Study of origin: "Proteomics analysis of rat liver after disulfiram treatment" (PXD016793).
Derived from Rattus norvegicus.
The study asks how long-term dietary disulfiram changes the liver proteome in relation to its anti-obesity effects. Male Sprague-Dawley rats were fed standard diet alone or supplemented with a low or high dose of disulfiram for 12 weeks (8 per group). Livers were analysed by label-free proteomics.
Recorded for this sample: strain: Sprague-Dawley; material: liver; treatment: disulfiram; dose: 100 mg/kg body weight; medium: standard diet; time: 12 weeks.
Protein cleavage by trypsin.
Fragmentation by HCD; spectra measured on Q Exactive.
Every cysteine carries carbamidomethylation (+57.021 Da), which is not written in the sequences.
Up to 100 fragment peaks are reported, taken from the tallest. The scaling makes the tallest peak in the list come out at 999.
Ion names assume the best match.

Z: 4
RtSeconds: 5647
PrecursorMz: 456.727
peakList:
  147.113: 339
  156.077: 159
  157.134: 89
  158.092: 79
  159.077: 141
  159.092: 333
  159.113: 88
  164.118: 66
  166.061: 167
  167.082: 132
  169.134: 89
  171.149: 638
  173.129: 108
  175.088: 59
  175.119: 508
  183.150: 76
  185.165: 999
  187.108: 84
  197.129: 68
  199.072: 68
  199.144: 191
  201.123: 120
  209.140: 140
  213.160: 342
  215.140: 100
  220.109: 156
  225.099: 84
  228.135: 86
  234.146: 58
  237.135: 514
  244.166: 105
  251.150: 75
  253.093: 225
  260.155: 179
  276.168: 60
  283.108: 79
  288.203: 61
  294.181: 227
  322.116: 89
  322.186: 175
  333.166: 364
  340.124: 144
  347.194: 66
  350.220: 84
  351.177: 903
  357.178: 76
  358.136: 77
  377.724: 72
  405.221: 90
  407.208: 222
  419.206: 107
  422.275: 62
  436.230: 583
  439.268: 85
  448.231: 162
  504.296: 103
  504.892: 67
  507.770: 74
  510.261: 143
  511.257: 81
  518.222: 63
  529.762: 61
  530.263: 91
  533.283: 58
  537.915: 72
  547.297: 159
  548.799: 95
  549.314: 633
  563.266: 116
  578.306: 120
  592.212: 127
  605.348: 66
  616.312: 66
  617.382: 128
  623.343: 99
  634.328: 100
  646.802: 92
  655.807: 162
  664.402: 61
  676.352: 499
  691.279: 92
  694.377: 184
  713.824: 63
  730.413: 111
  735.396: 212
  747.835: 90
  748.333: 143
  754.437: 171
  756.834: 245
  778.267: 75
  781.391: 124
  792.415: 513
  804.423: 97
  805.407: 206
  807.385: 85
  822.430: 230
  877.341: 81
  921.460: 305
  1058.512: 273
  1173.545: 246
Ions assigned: a2 (185.165), y4 (549.314), y3 (436.230), y6 (792.415), y1 (175.119), b2 (213.160), immonium W (159.092), y7 (921.460), y8 (1058.512), y9 (1173.545), y12^2+ (756.834), y5 (735.396), y2 (322.186), y10^2+ (655.807), int SDH (340.124), y12-H2O^2+ M+1 (748.333), y3-NH3 (419.206), y10-H2O^2+ (646.802), y12-H2O^2+ (747.835), int SDH-H2O (322.116), y1-NH3 (158.092), y13^3+ (537.915), y12^3+ (504.892), y8^2+ (529.762)
Proposed sequence: IVVSDHN[Deamidated]HEGWLNFR
Reliability: high
Matched intensity: 37% | Stretches of unproven order: I1-V2, S4-D5